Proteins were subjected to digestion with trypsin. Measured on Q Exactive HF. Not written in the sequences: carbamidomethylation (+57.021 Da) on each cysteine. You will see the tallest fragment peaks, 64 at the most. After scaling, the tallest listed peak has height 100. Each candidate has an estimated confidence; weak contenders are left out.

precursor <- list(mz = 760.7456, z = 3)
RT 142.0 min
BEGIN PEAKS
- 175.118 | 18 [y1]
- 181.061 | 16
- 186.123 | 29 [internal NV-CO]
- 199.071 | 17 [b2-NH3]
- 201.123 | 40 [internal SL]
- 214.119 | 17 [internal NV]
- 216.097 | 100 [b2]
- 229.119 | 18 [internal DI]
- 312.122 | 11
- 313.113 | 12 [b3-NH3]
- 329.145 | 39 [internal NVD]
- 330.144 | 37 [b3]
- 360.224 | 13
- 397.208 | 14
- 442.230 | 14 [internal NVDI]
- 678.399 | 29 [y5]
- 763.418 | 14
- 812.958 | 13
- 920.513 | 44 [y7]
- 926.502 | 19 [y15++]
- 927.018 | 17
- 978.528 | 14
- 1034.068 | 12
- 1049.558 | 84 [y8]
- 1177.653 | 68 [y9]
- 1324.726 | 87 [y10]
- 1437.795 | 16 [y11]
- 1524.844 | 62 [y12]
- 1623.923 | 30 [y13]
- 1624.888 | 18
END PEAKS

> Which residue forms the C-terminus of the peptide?
Arginine, written R.

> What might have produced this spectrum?
SQNVDIVSLFKEELNLYLR (0.99)

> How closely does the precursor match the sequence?
Error in ppm: -0.5 (calculated m/z 760.7460).

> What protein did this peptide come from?
Lipoprotein (IGS65_006560, A0AAX1K0W3), residues 175 to 193.